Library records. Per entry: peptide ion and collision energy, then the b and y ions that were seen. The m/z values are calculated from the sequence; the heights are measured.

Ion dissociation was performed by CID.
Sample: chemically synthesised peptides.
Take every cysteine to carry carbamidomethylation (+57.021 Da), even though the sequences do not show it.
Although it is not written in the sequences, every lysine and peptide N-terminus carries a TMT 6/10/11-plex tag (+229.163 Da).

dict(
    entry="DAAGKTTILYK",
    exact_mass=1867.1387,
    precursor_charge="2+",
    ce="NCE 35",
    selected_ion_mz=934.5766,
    ms2=[(345.197, 4.0, "b1"), (376.276, 10.0, "y1"), (416.234, 2.0, "b2"), (487.271, 3.0, "b3"), (539.339, 13.0, "y2"), (544.293, 4.0, "b4"), (552.327, 3.0, "b7 2+"), (608.869, 4.0, "b8 2+"), (652.423, 14.0, "y3"), (662.934, 3.0, "y7 2+"), (665.411, 8.0, "b9 2+"), (691.445, 6.0, "y8 2+"), (726.963, 5.0, "y9 2+"), (746.942, 3.0, "b10 2+"), (762.482, 100.0, "y10 2+"), (765.507, 4.0, "y4"), (866.555, 7.0, "y5"), (901.551, 9.0, "b5"), (967.603, 9.0, "y6"), (1002.598, 4.0, "b6"), (1103.646, 4.0, "b7"), (1216.730, 10.0, "b8"), (1324.860, 1.0, "y7"), (1329.814, 12.0, "b9"), (1381.882, 6.0, "y8"), (1452.919, 3.0, "y9"), (1492.878, 9.0, "b10"), (1523.956, 5.0, "y10")]
)

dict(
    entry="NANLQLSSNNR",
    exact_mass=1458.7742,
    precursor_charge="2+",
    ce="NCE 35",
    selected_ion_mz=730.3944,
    ms2=[(289.162, 4.0, "y2"), (344.213, 43.0, "b1"), (345.680, 4.0, "y6 2+"), (403.205, 5.0, "y3"), (415.250, 27.0, "b2"), (490.237, 20.0, "y4"), (529.293, 66.0, "b3"), (558.791, 3.0, "y10 2+"), (577.269, 41.0, "y5"), (642.377, 45.0, "b4"), (690.353, 42.0, "y6"), (770.436, 100.0, "b5"), (818.411, 39.0, "y7"), (883.520, 79.0, "b6"), (931.496, 34.0, "y8"), (970.552, 37.0, "b7"), (1045.538, 46.0, "y9"), (1057.584, 11.0, "b8"), (1116.576, 50.0, "y10"), (1171.627, 13.0, "b9"), (1285.670, 25.0, "b10")]
)

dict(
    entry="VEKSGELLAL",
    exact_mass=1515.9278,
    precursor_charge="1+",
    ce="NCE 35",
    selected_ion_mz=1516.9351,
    ms2=[(458.281, 1.0, "b2"), (815.539, 15.0, "b3"), (902.571, 9.0, "b4"), (959.593, 8.0, "b5"), (1059.661, 14.0, "y8"), (1088.635, 60.0, "b6"), (1188.704, 14.0, "y9"), (1201.719, 70.0, "b7"), (1314.803, 100.0, "b8"), (1385.840, 91.0, "b9")]
)

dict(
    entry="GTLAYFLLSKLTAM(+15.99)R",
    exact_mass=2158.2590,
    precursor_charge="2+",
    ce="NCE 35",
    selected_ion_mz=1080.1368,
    ms2=[(572.361, 50.0, "b4"), (735.424, 50.0, "b5"), (882.492, 50.0, "b6"), (937.045, 50.0, "y14 2+"), (995.576, 100.0, "b7"), (1051.613, 100.0, "y7")]
)

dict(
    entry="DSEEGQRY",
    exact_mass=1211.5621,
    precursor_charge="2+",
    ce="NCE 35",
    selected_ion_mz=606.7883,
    ms2=[(338.182, 4.2, "y2"), (345.197, 45.8, "b1"), (432.229, 16.7, "b2"), (516.251, 100.0, "b7 2+"), (523.262, 75.0, "y4"), (561.272, 70.8, "b3"), (652.305, 50.0, "y5"), (690.314, 100.0, "b4"), (747.336, 16.7, "b5"), (781.348, 4.2, "y6"), (868.380, 50.0, "y7"), (875.394, 33.3, "b6")]
)

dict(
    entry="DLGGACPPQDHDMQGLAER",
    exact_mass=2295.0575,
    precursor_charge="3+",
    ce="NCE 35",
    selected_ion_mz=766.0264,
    ms2=[(244.645, 1.0, "y4 2+"), (273.156, 5.0, "y5 2+"), (304.162, 2.0, "y2"), (345.197, 13.0, "b1"), (375.199, 3.0, "y3"), (458.281, 5.0, "b2"), (488.283, 2.0, "y4"), (515.303, 2.0, "b3"), (528.748, 10.0, "y9 2+"), (545.304, 12.0, "y5"), (572.324, 11.0, "b4"), (586.262, 4.0, "y10 2+"), (643.361, 21.0, "b5"), (673.363, 10.0, "y6"), (689.325, 12.0, "b11 2+"), (698.817, 15.0, "y12 2+"), (747.344, 100.0, "y13 2+"), (803.392, 58.0, "b6"), (804.403, 32.0, "y7"), (812.358, 8.0, "b13 2+"), (827.359, 5.0, "y14 2+"), (862.878, 5.0, "y15 2+"), (876.388, 7.0, "b14 2+"), (891.388, 3.0, "y16 2+"), (900.445, 16.0, "b7"), (904.898, 7.0, "b15 2+"), (919.430, 16.0, "y8"), (919.899, 6.0, "y17 2+"), (961.440, 10.0, "b16 2+"), (976.441, 9.0, "y18 2+"), (996.959, 3.0, "b17 2+"), (997.497, 4.0, "b8"), (1056.489, 13.0, "y9"), (1061.480, 15.0, "b18 2+"), (1125.556, 4.0, "b9"), (1171.516, 14.0, "y10"), (1240.583, 10.0, "b10"), (1299.575, 2.0, "y11"), (1377.642, 7.0, "b11"), (1396.627, 9.0, "y12"), (1493.680, 7.0, "y13")]
)

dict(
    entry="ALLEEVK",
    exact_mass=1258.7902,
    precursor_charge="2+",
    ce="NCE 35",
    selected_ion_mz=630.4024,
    ms2=[(301.207, 74.0, "b1"), (376.276, 73.0, "y1"), (414.291, 97.0, "b2"), (423.760, 3.0, "y5 2+"), (475.344, 89.0, "y2"), (480.302, 1.0, "y6 2+"), (527.375, 80.0, "b3"), (604.387, 74.0, "y3"), (656.418, 72.0, "b4"), (733.429, 100.0, "y4"), (785.461, 100.0, "b5"), (846.513, 95.0, "y5"), (884.529, 48.0, "b6"), (959.597, 67.0, "y6")]
)

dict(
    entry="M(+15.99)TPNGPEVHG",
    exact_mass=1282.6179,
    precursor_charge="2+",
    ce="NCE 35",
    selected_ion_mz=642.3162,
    ms2=[(213.098, 23.0, "y2"), (312.167, 10.0, "y3"), (377.206, 4.0, "b1"), (403.693, 2.0, "y8 2+"), (441.209, 1.0, "y4"), (478.253, 32.0, "b2"), (538.262, 8.0, "y5"), (575.306, 8.0, "b3"), (595.283, 14.0, "y6"), (604.800, 100.0, "b9 2+"), (689.349, 12.0, "b4"), (709.326, 2.0, "y7"), (746.370, 14.0, "b5"), (806.379, 7.0, "y8"), (843.423, 2.0, "b6"), (907.427, 4.0, "y9"), (972.466, 35.0, "b7"), (1071.534, 75.0, "b8")]
)

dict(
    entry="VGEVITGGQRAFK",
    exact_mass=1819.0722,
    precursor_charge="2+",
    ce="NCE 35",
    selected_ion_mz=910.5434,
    ms2=[(329.239, 5.0, "b1"), (376.276, 9.0, "y1"), (386.260, 7.0, "b2"), (496.796, 1.0, "y7 2+"), (515.303, 11.0, "b3"), (523.344, 3.0, "y2"), (547.319, 4.0, "y8 2+"), (594.381, 7.0, "y3"), (603.861, 3.0, "y9 2+"), (613.856, 7.0, "b10 2+"), (614.371, 15.0, "b4"), (649.375, 3.0, "b11 2+"), (653.396, 4.0, "y10 2+"), (717.917, 2.0, "y11 2+"), (722.909, 5.0, "b12 2+"), (727.455, 9.0, "b5"), (746.428, 5.0, "y12 2+"), (750.482, 4.0, "y4"), (828.503, 8.0, "b6"), (878.541, 100.0, "y5"), (885.524, 10.0, "b7"), (935.562, 2.0, "y6"), (942.546, 2.0, "b8"), (992.584, 7.0, "y7"), (1070.604, 1.0, "b9"), (1093.632, 14.0, "y8"), (1206.716, 11.0, "y9"), (1226.705, 2.0, "b10"), (1305.784, 11.0, "y10"), (1444.811, 5.0, "b12"), (1491.848, 9.0, "y12")]
)

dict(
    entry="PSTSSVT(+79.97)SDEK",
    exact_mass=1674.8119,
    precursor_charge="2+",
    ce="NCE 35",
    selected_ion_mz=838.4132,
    ms2=[(327.223, 1.0, "b1"), (376.276, 25.0, "y1"), (414.255, 7.0, "b2"), (494.233, 1.0, "y6 2+"), (505.318, 86.0, "y2"), (515.303, 8.0, "b3"), (581.266, 1.0, "y8 2+"), (602.335, 14.0, "b4"), (620.345, 17.0, "y3"), (631.789, 4.0, "y9 2+"), (675.305, 3.0, "y10 2+"), (689.367, 11.0, "b5"), (707.377, 100.0, "y4"), (888.391, 6.0, "y5"), (969.449, 2.0, "b7"), (987.460, 2.0, "y6"), (1056.481, 4.0, "b8"), (1074.492, 19.0, "y7"), (1161.524, 7.0, "y8"), (1171.508, 33.0, "b9"), (1262.571, 2.0, "y9"), (1300.551, 8.0, "b10"), (1349.604, 4.0, "y10")]
)